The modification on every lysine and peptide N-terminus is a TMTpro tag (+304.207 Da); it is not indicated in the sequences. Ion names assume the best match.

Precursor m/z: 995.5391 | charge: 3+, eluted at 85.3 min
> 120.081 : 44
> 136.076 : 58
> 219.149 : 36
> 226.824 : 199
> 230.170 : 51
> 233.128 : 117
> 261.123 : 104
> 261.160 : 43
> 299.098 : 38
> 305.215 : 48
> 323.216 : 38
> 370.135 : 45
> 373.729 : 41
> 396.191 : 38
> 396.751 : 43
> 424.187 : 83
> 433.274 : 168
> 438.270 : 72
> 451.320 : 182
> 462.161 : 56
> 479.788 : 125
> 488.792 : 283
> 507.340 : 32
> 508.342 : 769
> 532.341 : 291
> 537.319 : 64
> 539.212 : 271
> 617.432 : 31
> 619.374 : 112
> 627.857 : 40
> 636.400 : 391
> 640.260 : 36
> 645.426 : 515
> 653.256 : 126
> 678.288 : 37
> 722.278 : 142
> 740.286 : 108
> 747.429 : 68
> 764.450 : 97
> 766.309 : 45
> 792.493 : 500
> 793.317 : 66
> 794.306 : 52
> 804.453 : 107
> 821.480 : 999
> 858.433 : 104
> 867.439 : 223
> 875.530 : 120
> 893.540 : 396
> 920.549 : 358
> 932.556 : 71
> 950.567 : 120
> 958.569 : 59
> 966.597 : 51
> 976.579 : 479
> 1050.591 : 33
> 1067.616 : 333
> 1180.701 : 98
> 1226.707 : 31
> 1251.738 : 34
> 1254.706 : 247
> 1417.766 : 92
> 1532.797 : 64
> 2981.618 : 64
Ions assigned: y1 at 451.320 | y2 at 508.342 | y3 at 636.400 | y5 at 821.480 | y6 at 920.549 | y7 at 1067.616 | y8 at 1180.701 | y9 at 1251.738 | b1 at 433.274 | b2 at 532.341 | b3 at 645.426 | b4 at 792.493 | b5 at 893.540 | b8 at 1254.706 | b9 at 1417.766 | b10 at 1532.797 | y3-NH3 at 619.374 | y4-NH3 at 747.429 | y5-NH3 at 804.453 | y7-NH3 at 1050.591 | b5-H2O at 875.530 | b6-H2O at 976.579 | a3 at 617.432 | a8 at 1226.707 | PY-CO internal at 233.128 | PY internal at 261.123 | LF internal at 261.160 | PYY internal at 424.187 | PYYD internal at 539.212 | PYYDN internal at 653.256 | PYYDNS internal at 740.286 | F immonium at 120.081 | Y immonium at 136.076 | intact tag at 305.215
Matches:
- QVLFTTPYYDNSALFVGQQGK (almost certain, 99%)
Modified residues: only the fixed ones
Calculated monoisotopic mass: 2983.5941 Da
Precursor error: +0.5 ppm
Neutral mass: 2983.595 Da

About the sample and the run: Digestion enzyme: trypsin. Data acquired on Orbitrap Fusion Lumos.